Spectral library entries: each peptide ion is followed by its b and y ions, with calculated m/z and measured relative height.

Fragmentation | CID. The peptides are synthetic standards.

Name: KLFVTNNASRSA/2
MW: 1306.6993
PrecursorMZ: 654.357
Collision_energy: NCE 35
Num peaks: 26
242.1863 3 b2
333.1881 2 y3
352.2105 1 b6++
360.1752 2 y7++
389.2547 9 b3
410.6990 2 y8++
420.2201 9 y4
460.2332 7 y9++
488.3231 20 b4
491.2572 13 y5
533.7675 4 y10++
566.3171 52 b10++
589.3708 14 b5
590.3094 14 y11++
605.3002 22 y6
609.8331 85 b11++
703.4138 5 b6
719.3431 30 y7
817.4567 5 b7
820.3907 94 y8
888.4938 5 b8
919.4592 66 y9
975.5258 4 b9
1066.5276 100 y10
1131.6270 2 b10
1179.6117 33 y11

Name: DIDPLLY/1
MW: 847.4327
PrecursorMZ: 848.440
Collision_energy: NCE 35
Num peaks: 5
441.1980 3 b4
505.3021 9 y4
554.2820 18 b5
620.3290 3 y5
667.3661 100 b6

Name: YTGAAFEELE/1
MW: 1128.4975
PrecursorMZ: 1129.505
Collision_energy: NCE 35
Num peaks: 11
464.2140 1 b5
519.2297 6 y4
611.2824 12 b6
666.2981 12 y5
737.3352 3 y6
740.3250 16 b7
808.3723 4 y7
865.3938 14 y8
869.3676 42 b8
966.4415 2 y9
982.4517 100 b9

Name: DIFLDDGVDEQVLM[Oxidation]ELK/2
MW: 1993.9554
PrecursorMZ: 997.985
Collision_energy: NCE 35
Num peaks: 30
376.1867 16 b3
389.2395 7 y3
489.2708 7 b4
536.2748 30 y4
604.2977 8 b5
649.3589 40 y5
719.3246 9 b6
748.4274 23 y6
753.8533 2 y13++
776.3461 10 b7
810.3953 23 y14++
875.4146 54 b8
876.4859 47 y7
883.9295 54 y15++
940.4715 2 y16++
990.4415 2 b9
1005.5285 8 y8
1119.4840 11 b10
1120.5554 100 y9
1219.6239 11 y10
1247.5426 12 b11
1276.6454 24 y11
1346.6111 26 b12
1391.6722 22 y12
1459.6951 16 b13
1506.6992 26 y13
1606.7305 11 b14
1619.7833 5 y14
1735.7731 5 b15
1848.8572 16 b16

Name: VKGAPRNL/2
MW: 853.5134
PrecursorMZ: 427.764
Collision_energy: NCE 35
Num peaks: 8
228.1707 17 b2
285.1921 8 b3
356.2292 4 b4
362.2166 2 b7++
378.2298 32 y7++
499.2987 20 y4
570.3358 4 y5
627.3573 100 y6

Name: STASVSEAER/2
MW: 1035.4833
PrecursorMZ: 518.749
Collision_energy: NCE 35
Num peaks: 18
175.1190 4 y1
189.0870 9 b2
260.1241 2 b3
304.1616 7 y2
347.1561 8 b4
375.1987 11 y3
424.7090 14 y8++
446.2245 19 b5
475.2329 2 y9++
504.2412 16 y4
533.2566 3 b6
591.2733 100 y5
662.2991 2 b7
690.3417 21 y6
733.3363 3 b8
777.3737 26 y7
848.4108 36 y8
862.3788 3 b9

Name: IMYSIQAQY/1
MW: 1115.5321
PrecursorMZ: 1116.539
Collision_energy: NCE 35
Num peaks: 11
408.1952 2 b3
495.2272 20 b4
509.2354 19 y4
608.3112 10 b5
622.3195 5 y5
709.3515 8 y6
736.3698 30 b6
807.4069 55 b7
872.4149 18 y7
935.4655 100 b8
1003.4553 1 y8

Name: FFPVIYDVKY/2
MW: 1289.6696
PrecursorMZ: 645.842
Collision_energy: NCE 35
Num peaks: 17
295.1441 17 b2
310.1761 5 y2
409.2445 6 y3
491.2653 3 b4
498.7737 100 y8++
524.2715 4 y4
555.3051 3 b9++
572.3079 2 y9++
604.3494 8 b5
687.3348 9 y5
767.4127 9 b6
800.4189 6 y6
882.4396 3 b7
899.4873 3 y7
981.5081 10 b8
996.5400 57 y8
1109.6030 9 b9

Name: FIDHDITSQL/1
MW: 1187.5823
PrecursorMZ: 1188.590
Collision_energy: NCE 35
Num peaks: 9
513.2456 9 b4
628.2725 43 b5
741.3566 67 b6
813.4101 20 y7
842.4043 35 b7
928.4371 18 y8
929.4363 24 b8
1041.5211 2 y9
1057.4949 100 b9

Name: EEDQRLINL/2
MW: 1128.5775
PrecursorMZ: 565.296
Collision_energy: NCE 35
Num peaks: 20
246.1448 68 y2
259.0925 4 b2
314.7107 1 y5++
359.2289 15 y3
374.1194 2 b3
386.1852 3 b6++
436.2534 1 y7++
442.7273 10 b7++
472.3130 6 y4
499.7487 100 b8++
500.7747 6 y8++
502.1780 2 b4
628.4141 10 y5
658.2791 6 b5
756.4727 4 y6
771.3632 13 b6
871.4996 13 y7
884.4472 76 b7
998.4902 7 b8
1000.5422 4 y8

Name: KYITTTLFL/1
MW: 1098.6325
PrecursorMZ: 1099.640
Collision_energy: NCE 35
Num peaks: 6
405.2496 3 b3
506.2973 4 b4
607.3450 7 b5
708.3926 19 b6
821.4767 94 b7
968.5452 100 b8

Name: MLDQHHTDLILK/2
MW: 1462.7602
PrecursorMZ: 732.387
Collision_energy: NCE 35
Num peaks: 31
245.1318 8 b2
260.1969 23 y2
351.7234 8 y6++
360.1588 13 b3
373.2809 13 y3
381.6712 21 b6++
420.2529 3 y7++
432.1951 3 b7++
486.3650 69 y4
488.2173 18 b4
489.7085 15 b8++
546.2505 72 b9++
552.8116 18 y9++
601.3920 33 y5
602.7926 97 b10++
610.3251 77 y10++
625.2762 46 b5
659.3347 56 b11++
666.8671 26 y11++
702.4396 56 y6
762.3351 26 b6
839.4985 100 y7
863.3829 13 b7
976.5574 59 y8
978.4098 79 b8
1091.4939 28 b9
1104.6160 8 y9
1204.5779 77 b10
1219.6429 13 y10
1317.6620 41 b11
1332.7271 3 y11

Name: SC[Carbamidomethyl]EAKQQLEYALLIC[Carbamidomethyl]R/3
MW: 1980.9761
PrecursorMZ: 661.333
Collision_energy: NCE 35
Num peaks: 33
248.0699 2 b2
335.1496 18 y2
337.7045 1 y5++
377.1125 2 b3
416.6845 1 b7++
448.2337 83 y3
454.7548 4 y7++
473.2266 3 b8++
519.2761 2 y8++
537.7479 12 b9++
561.3177 43 y4
575.8181 2 y9++
576.2446 8 b5
619.2795 19 b10++
639.8474 7 y10++
654.7981 3 b11++
674.4018 30 y5
703.8766 5 y11++
704.3032 2 b6
711.3401 74 b12++
745.4389 15 y6
767.9241 100 y12++
803.4427 4 y13++
824.4242 33 b14++
832.3618 3 b7
867.9640 8 y14++
904.4395 15 b15++
908.5023 13 y7
945.4459 4 b8
947.9793 2 y15++
1037.5448 4 y8
1074.4884 4 b9
1406.7461 1 y11

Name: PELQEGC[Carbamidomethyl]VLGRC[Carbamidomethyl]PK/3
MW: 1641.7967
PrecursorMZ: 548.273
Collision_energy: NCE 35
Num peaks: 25
227.1026 13 b2
244.1656 3 y2
309.1630 1 y5++
340.1867 5 b3
365.7051 4 y6++
404.1962 2 y3
415.2393 2 y7++
468.2453 6 b4
495.2546 4 y8++
523.7653 11 y9++
560.2973 4 y4
588.2866 14 y10++
597.2878 3 b5
617.3188 10 y5
620.3112 3 b11++
652.3159 22 y11++
654.3093 3 b6
700.3265 5 b12++
708.8580 100 y12++
730.4028 8 y6
748.8528 2 b13++
773.3793 33 y13++
814.3400 3 b7
829.4713 2 y7
913.4084 4 b8